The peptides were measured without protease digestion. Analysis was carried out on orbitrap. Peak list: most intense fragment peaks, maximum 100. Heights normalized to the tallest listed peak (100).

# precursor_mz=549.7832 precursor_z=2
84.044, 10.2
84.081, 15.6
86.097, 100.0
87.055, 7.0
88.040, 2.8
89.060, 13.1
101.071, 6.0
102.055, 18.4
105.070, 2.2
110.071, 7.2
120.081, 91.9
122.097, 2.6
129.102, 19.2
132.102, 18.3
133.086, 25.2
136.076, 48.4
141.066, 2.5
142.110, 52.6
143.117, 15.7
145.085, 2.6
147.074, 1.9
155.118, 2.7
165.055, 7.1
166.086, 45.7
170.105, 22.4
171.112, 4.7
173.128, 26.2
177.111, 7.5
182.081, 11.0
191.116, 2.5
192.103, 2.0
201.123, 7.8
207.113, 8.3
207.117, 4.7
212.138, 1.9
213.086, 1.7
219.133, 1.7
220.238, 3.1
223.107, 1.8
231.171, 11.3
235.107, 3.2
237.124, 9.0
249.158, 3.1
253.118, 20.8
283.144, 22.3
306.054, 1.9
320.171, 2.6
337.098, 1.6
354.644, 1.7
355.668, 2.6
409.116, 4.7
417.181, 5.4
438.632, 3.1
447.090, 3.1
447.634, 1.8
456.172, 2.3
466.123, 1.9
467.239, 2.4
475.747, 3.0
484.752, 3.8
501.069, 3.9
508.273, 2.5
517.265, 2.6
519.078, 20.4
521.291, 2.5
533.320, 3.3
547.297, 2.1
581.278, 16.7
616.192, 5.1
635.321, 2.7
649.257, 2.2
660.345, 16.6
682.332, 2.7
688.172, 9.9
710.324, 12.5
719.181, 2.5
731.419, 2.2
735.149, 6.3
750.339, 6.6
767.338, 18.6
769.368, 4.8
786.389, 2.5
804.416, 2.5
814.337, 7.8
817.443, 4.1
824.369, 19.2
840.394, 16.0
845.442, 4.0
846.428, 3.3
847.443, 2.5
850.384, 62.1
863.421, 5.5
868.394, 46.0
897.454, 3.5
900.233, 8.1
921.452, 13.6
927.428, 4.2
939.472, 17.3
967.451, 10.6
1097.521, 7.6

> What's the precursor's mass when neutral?
By the relation M = (m/z − 1.00728) × 2, M is 1097.552 Da.

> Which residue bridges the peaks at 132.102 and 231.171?
The gap comes to 99.069. The residue that fits is valine (V), residue mass 99.068.

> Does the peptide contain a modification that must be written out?
No modification to report.

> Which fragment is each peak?
m/z 132.102: y1 +L
m/z 231.171: y2 +V
m/z 320.171: b2 +RY
m/z 467.239: b3 +F
m/z 581.278: b4 +N
m/z 710.324: b5 +E
m/z 355.668: b5(2+)
m/z 767.338: b6 +G
m/z 868.394: b7 +T
m/z 967.451: b8 +V
m/z 850.384: b7-18
m/z 682.332: a5
m/z 840.394: a7
m/z 939.472: a8
m/z 84.044: imm. E-18
m/z 86.097: imm. L/I
m/z 87.055: imm. N
m/z 102.055: imm. E
m/z 120.081: imm. F
m/z 136.076: imm. Y

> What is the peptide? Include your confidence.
{"RYFNEGTVL": "near certain"}